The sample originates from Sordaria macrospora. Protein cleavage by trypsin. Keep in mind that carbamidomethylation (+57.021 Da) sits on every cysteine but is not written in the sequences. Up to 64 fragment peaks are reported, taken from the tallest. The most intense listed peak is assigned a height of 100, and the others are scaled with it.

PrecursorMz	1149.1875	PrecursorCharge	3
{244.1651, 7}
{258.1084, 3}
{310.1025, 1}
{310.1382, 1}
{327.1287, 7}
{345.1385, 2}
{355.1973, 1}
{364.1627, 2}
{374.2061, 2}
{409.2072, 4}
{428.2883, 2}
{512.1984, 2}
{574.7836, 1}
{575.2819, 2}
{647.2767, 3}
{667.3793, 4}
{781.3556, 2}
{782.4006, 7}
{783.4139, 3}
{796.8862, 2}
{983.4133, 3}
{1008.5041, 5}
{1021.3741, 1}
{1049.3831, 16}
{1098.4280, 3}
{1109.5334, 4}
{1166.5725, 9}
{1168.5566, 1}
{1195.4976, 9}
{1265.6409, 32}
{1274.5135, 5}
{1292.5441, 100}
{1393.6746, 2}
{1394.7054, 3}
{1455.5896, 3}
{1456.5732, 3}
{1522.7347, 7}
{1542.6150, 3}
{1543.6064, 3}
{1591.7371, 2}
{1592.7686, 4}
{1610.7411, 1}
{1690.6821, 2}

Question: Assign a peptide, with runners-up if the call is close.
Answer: LPYPPVDPETGVQESFFSYPPDSDTCFEPK [near certain, 98%]

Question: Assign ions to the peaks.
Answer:
mz,ion
1292.5441,y(11)
1265.6409,b(12)
1166.5725,b(11)
1195.4976,y(10)
782.4006,b(7)
244.1651,y(2)
327.1287,internal QES-H2O
1522.7347,b(14)
1008.5041,b(9)
1274.5135,y(11)-H2O
409.2072,internal PPVD
1109.5334,b(10)
1592.7686,b(15)-NH3
667.3793,b(6)
1098.4280,y(9)
258.1084,internal QE
1543.6064,y(13) 13C
983.4133,y(8)
1455.5896,y(12)
1542.6150,y(13)
781.3556,y(6)
1393.6746,b(13)
1591.7371,b(15)-H2O
345.1385,internal QES
512.1984,internal PPDSD
374.2061,b(3)
355.1973,y(3)-H2O
310.1382,internal PPD